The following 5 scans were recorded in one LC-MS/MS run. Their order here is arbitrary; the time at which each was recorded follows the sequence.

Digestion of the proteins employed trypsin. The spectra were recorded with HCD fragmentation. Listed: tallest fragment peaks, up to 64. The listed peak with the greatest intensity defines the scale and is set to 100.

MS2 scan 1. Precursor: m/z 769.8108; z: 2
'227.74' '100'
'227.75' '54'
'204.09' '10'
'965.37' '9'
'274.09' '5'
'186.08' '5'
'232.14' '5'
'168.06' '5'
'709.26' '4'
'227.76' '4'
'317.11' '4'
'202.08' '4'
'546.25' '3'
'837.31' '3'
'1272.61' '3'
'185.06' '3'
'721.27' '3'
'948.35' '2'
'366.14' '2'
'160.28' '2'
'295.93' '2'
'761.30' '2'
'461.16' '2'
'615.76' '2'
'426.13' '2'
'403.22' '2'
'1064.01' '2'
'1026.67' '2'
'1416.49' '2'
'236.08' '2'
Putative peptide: SNDSGIQQC(+57.02)SDDGR [very high]
Marked peaks: 965.37 y8, 232.14 y2, 709.26 y6, 317.11 b3, 202.08 b2, 837.31 y7, 185.06 b2-NH3, 948.35 y8-NH3, 761.30 parent-NH3^2+, 461.16 b5
RT: 17.2 min

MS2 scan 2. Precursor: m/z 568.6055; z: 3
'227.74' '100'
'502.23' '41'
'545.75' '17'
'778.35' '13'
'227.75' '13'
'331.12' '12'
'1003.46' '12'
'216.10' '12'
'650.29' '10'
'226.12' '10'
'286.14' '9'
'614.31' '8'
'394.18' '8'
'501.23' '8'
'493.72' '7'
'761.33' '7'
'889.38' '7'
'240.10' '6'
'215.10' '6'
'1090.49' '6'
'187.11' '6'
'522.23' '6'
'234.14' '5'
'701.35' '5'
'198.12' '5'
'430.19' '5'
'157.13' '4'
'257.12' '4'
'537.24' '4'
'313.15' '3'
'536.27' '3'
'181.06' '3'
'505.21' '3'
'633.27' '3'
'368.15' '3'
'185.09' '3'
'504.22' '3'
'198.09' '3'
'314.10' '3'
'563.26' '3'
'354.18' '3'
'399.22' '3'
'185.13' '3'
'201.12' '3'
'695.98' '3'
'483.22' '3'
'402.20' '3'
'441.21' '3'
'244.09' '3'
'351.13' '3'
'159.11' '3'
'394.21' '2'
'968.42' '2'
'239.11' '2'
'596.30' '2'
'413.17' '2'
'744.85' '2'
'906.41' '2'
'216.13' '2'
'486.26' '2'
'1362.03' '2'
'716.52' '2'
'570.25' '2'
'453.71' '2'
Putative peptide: SQDVAISPQQQQC(+57.02)SK [very high]
Marked peaks: 502.23 y8^2+, 545.75 y9^2+, 778.35 y6, 331.12 b3, 1003.46 y8, 216.10 b2, 650.29 y5, 226.12 internal PQ, 286.14 internal DVA, 614.31 b6, 394.18 y3, 501.23 b5, 493.72 y8-NH3^2+, 761.33 y6-NH3, 889.38 y7-NH3, 215.10 internal DV, 1090.49 y9, 187.11 internal DV-CO, 522.23 y4, 234.14 y2, 701.35 b7, 198.12 internal PQ-CO, 430.19 b4, 157.13 internal AI-CO, 257.12 internal QQ, 537.24 y9-NH3^2+, 313.15 internal SPQ, 505.21 y4-NH3, 633.27 y5-NH3, 185.09 internal SP, 504.22 y4-H2O, 198.09 b2-H2O, 314.10 b3-NH3, 354.18 internal PQQ, 399.22 internal DVAI, 185.13 internal AI, 201.12 internal IS, 483.22 b5-H2O, 402.20 a4, 441.21 internal SPQQ, 244.09 internal QD, 596.30 b6-H2O, 413.17 b4-NH3, 744.85 y13^2+, 906.41 y7, 216.13 y2-H2O, 453.71 y7^2+
RT: 21.3 min

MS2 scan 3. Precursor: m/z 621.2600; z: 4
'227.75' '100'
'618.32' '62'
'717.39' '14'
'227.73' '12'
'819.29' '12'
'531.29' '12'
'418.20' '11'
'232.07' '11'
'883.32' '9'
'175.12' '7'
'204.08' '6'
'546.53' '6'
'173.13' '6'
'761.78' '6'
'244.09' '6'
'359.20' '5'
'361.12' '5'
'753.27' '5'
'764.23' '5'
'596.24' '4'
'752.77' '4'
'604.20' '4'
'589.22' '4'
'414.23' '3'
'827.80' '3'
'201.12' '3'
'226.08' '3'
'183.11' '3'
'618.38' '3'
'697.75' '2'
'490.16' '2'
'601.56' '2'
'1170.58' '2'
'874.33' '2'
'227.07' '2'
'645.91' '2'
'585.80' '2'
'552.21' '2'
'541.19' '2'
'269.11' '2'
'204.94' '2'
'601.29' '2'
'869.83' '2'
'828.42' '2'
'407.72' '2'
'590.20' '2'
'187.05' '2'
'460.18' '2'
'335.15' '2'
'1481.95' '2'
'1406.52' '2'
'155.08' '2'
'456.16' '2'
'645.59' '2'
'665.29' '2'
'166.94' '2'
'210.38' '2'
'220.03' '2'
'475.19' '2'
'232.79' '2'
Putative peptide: C(+57.02)AEENC(+57.02)FMHQSQDQVSLNER [very high]
Marked peaks: 618.32 y5, 717.39 y6, 819.29 b13^2+, 531.29 y4, 418.20 y3, 232.07 b2, 883.32 b14^2+, 175.12 y1, 204.08 a2, 173.13 internal SL-CO, 761.78 b12^2+, 244.09 internal EN, 359.20 y6^2+, 361.12 b3, 753.27 b12-NH3^2+, 764.23 b6, 752.77 b12-H2O^2+, 604.20 b5, 414.23 y7-H2O^2+, 201.12 internal SL, 226.08 internal EN-H2O, 183.11 internal SL-H2O, 697.75 b11^2+, 490.16 b4, 269.11 internal MH, 601.29 y5-NH3, 828.42 y7-NH3, 590.20 b9^2+
RT: 28.1 min

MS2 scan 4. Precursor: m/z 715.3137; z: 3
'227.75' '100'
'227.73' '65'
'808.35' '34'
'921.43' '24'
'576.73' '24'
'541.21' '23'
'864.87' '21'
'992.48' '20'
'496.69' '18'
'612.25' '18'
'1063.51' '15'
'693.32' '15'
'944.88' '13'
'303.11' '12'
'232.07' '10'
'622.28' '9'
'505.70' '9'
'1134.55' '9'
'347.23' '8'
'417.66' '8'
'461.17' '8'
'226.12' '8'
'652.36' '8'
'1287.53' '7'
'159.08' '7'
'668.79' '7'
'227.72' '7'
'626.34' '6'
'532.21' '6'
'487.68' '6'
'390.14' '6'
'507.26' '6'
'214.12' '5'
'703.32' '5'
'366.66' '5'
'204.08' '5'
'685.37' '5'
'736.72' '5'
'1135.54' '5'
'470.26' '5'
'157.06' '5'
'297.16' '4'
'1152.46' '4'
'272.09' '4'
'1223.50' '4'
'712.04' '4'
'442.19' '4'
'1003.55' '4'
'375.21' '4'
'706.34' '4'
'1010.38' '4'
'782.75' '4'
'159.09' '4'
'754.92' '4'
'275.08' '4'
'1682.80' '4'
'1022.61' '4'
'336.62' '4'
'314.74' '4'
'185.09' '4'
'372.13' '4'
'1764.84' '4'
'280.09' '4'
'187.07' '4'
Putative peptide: C(+57.02)AASGSSSSGSAAAALDADC(+57.02)SLK [very high]
Marked peaks: 808.35 y7, 921.43 y8, 992.48 y9, 1063.51 y10, 693.32 y6, 303.11 b3, 232.07 b2, 622.28 y5, 1134.55 y11, 347.23 y3, 390.14 b4, 507.26 y4, 214.12 internal AAA, 204.08 a2, 1152.46 b14, 1223.50 b15, 1010.38 b12, 372.13 b4-H2O
RT: 27.8 min

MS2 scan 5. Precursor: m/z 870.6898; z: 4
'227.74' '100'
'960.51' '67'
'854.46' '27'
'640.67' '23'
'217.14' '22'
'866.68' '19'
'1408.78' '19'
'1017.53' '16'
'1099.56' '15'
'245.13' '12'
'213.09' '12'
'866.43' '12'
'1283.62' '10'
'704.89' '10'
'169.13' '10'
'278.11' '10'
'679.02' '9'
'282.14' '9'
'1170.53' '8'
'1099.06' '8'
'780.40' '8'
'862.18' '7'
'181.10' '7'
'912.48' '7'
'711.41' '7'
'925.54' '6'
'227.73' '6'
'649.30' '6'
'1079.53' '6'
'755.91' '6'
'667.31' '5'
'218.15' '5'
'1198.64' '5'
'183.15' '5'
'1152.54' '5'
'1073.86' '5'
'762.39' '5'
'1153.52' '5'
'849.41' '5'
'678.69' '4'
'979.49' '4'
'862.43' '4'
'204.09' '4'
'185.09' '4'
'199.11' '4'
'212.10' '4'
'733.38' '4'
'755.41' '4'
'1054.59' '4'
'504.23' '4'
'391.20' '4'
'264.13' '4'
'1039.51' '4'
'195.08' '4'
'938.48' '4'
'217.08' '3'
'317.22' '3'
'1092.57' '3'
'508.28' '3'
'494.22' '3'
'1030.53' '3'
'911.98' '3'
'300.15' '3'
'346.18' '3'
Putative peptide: IMTSSFLSSSEIYNPDPTTPLGSETLGSHLVAK [very high]
Marked peaks: 960.51 y19^2+, 854.46 y17^2+, 640.67 y19^3+, 217.14 a2, 866.68 parent-NH3^4+ M+1, 1408.78 y14, 1017.53 y20^2+, 1099.56 y21^2+ M+1, 245.13 b2, 213.09 internal PD, 866.43 parent-NH3^4+, 1283.62 b12, 704.89 y14^2+, 278.11 internal YN, 679.02 y20^3+ M+1, 282.14 internal PTT-H2O, 1170.53 b11, 1099.06 y21^2+, 780.40 b7, 181.10 internal PT-H2O, 912.48 y18^2+ M+1, 711.41 y7, 925.54 y9, 649.30 b6-H2O, 755.91 y15^2+ M+1, 667.31 b6, 218.15 y2, 1198.64 y12, 762.39 b7-H2O, 849.41 b8-H2O, 678.69 y20^3+, 185.09 internal PD-CO, 199.11 internal PT, 212.10 internal NP, 755.41 y15^2+, 1054.59 y10, 391.20 internal IYN, 938.48 y27^3+, 217.08 internal SE, 317.22 y3, 911.98 y18^2+, 300.15 internal PTT, 346.18 b3
RT: 41.2 min